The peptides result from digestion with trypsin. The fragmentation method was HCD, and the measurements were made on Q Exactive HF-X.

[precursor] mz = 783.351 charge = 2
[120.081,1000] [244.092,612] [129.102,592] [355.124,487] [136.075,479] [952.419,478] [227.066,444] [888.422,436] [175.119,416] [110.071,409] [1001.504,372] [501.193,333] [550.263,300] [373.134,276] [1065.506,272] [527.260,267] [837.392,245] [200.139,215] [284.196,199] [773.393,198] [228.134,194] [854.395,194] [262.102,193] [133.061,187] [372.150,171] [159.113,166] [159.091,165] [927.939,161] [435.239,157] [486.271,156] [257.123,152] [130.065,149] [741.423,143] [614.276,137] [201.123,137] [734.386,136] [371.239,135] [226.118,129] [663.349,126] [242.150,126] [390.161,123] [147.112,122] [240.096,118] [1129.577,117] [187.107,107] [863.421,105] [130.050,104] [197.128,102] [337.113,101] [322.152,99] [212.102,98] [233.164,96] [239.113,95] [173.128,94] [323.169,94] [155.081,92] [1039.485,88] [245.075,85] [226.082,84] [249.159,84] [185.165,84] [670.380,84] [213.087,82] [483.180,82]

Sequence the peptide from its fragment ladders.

Since the precursor at m/z 783.351 has charge 2+, its neutral mass is 1564.687 Da.

Starting from water plus a proton (19.018), the y series reads from the C-terminus:
y1 175.119: +156.101 = R
y2 322.152: +147.033 = M(+15.99)
y3 435.239: +113.087 = L/I
y4 550.263: +115.024 = D
y5 663.349: +113.086 = L/I
y6 734.386: +71.037 = A
y7 837.392: +103.006 = C
y8 952.419: +115.027 = D
y9 1065.506: +113.087 = L/I
Going from the last y ion to the whole peptide (MH+): 500.19 = a stretch of undetermined residues

b ladder, read from the N-terminal end, beginning with a proton (1.007):
b1 130.050: +129.043 = a gap consistent with E
b2 245.075: +115.025 = D
b3 373.134: +128.059 = Q
b4 501.193: +128.059 = Q
b5 614.276: +113.083 = L/I

What the steps support is {129.043}DQQLDCALDLM[Oxidation]R; they leave the rest open. I and L are not distinguished.

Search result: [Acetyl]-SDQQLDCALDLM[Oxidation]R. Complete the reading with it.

[Acetyl]-S accounts for the 129.043 gap (calc. 129.043).
Its calculated mass is 1564.686 Da, and the precursor gives 1564.687.

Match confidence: confident
Peak identities:
* 355.124 = b3-H2O
* 952.419 = y8
* 227.066 = b2-H2O
* 888.422 = y8-CH4SO
* 175.119 = y1
* 1001.504 = y9-CH4SO
* 501.193 = b4
* 550.263 = y4
* 373.134 = b3
* 1065.506 = y9
* 837.392 = y7
* 773.393 = y7-CH4SO
* 372.150 = internal DQQ
* 435.239 = y3
* 614.276 = b5
* 734.386 = y6
* 371.239 = y3-CH4SO
* 663.349 = y5
* 130.050 = b1
* 322.152 = y2
* 245.075 = b2
* 483.180 = b4-H2O